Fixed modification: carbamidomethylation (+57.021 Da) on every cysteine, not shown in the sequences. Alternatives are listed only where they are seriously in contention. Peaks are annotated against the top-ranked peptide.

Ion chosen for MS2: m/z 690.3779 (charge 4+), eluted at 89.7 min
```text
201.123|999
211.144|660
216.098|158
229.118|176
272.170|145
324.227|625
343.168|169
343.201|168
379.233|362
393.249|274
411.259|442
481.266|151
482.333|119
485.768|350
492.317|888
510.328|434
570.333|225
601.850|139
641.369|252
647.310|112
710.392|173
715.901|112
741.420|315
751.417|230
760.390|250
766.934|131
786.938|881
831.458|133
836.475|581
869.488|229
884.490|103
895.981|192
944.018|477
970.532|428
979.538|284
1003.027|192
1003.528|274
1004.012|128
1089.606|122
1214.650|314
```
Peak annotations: {"y2 +PR": 272.17, "y5 +NLA": 570.33, "y6 +A": 641.37, "b13++": 710.39, "b14++ +I": 766.93, "b15++ +E": 831.46, "b16++ +E": 895.98, "b18++ +VD": 1003.03, "b2-NH3": 211.14, "b18++ isotope": 1003.53}
Suggested sequence: VKEQLEAAKPEPVIEEVDLANLAPR
Estimated probability: 90%
Elemental formula: C122H204N32O40 | Theoretical neutral mass: 2757.4913 Da | Bonds covered: 8 of 24 | Precursor neutral mass: 2757.482 Da
Likely interfering peptide: DINAYNGDEPTNKLPFPIIDDKNR, 4+, precursor 690.59. Ions: b2 229.12, y5 647.31, y6 760.39, y8 970.53, y10 1214.65

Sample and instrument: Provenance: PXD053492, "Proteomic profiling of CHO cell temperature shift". The sample was taken from Cricetulus griseus. The study asks how lowering culture temperature changes the proteome of a monoclonal antibody-producing CHO-K1 cell line. Shake-flask cultures were grown at 37 °C, and after 48 h some flasks were shifted to 31 °C while the others stayed at 37 °C. Cells were sampled for label-free LC-MS/MS proteomics. Sample details: strain: CHO-K1 (monoclonal antibody producing); material: cells; medium: SFM-II; treatment: 37 °C (no shift). The digesting enzyme was trypsin. Which instrument and fragmentation? Orbitrap Eclipse and HCD.